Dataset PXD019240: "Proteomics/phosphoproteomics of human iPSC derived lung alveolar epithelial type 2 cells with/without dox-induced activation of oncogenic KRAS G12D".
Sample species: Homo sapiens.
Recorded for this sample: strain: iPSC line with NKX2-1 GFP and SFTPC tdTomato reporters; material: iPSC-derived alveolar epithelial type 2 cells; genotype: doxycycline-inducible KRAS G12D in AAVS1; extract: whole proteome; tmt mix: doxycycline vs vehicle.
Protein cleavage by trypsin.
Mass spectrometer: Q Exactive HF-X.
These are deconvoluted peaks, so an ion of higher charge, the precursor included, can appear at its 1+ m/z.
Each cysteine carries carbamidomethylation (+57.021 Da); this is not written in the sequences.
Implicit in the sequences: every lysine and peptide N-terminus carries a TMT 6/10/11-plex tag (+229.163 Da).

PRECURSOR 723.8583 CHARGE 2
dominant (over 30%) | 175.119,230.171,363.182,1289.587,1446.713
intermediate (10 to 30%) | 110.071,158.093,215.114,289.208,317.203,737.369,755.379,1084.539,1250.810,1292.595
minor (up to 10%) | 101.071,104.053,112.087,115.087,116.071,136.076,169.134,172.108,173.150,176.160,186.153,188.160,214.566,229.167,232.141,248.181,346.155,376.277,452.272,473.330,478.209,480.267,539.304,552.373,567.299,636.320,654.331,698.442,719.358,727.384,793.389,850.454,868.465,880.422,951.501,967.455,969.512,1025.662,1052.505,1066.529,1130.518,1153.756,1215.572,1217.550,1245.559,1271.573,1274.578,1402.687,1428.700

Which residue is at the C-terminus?
Arginine, symbol R.

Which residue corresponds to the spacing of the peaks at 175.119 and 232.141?
The difference is 57.022, which corresponds to glycine (G), residue mass 57.021.

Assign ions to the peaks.
175.119 is y1 +R, 232.141 is y2 +G, 363.182 is y3 +M, 478.209 is y4 +D, 793.389 is y7 +TLT, 880.422 is y8 +S, 967.455 is y9 +S, 1130.518 is y10 +Y, 317.203 is b1 +S, 480.267 is b2 +Y, 567.299 is b3 +S, 654.331 is b4 +S, 755.379 is b5 +T, 868.465 is b6 +L, 969.512 is b7 +T, 1084.539 is b8 +D, 1215.572 is b9 +M, 158.093 is y1-NH3, 215.114 is y2-NH3, 346.155 is y3-NH3, 636.320 is b4-H2O, 737.369 is b5-H2O, 850.454 is b6-H2O, 951.501 is b7-H2O, 1066.529 is b8-H2O, 289.208 is a1, 452.272 is a2, 539.304 is a3, 727.384 is a5, 1446.713 is prec, 104.053 is Imm-M, 112.087 is Imm-R-NH3, 136.076 is Imm-Y, 230.171 is cleaved tag

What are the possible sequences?
1. SYSSTLTDMGR: 0.99